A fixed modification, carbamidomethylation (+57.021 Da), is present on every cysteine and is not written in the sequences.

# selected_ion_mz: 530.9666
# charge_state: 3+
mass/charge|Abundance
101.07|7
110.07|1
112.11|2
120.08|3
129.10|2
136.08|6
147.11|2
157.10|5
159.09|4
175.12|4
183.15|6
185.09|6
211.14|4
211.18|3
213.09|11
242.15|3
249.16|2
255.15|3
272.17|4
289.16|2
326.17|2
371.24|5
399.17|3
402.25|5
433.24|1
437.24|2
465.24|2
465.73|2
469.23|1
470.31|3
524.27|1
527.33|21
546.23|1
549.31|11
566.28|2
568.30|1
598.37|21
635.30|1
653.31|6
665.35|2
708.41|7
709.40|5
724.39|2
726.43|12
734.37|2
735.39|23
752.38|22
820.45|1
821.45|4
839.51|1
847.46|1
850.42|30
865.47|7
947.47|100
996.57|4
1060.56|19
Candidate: SPPIEEVIQAGVVPR - very strong
Modifications: none
Calculated mass: 1589.8777 Da
Error: +0.2 ppm
Bonds covered: 11 of 14
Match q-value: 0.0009
Observed mass: 1589.878 Da
Residues whose order the peaks leave open: S1-P2, P3-E5
Marked peaks: 175.12 (y(1)); 272.17 (y(2)); 371.24 (y(3)); 470.31 (y(4)); 527.33 (y(5)); 598.37 (y(6)); 726.43 (y(7)); 839.51 (y(8)); 185.09 (b(2)); 524.27 (b(5)); 653.31 (b(6)); 752.38 (b(7)); 865.47 (b(8)); 255.15 (y(2)-NH3); 709.40 (y(7)-NH3); 635.30 (b(6)-H2O); 734.37 (b(7)-H2O); 847.46 (b(8)-H2O); 157.10 (a(2)); 724.39 (a(7)); 437.24 (internal PPIE); 469.23 (internal PIEE); 566.28 (internal PPIEE); 568.30 (internal PIEEV); 665.35 (internal PPIEEV); 101.07 (imm(Q))

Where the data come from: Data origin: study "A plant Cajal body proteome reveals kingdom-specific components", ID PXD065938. The sample comes from Nicotiana benthamiana. Sample conditions: material: leaf nuclear fractions and isolated Cajal bodies; extract: fluorescence-activated sorted nuclei and particles, crosslink reversed; method: label-free, Orbitrap Exploris 480, top20 HCD; pooled peak list. The sample was digested using trypsin. Note that fragments of known charge are reported as if singly charged.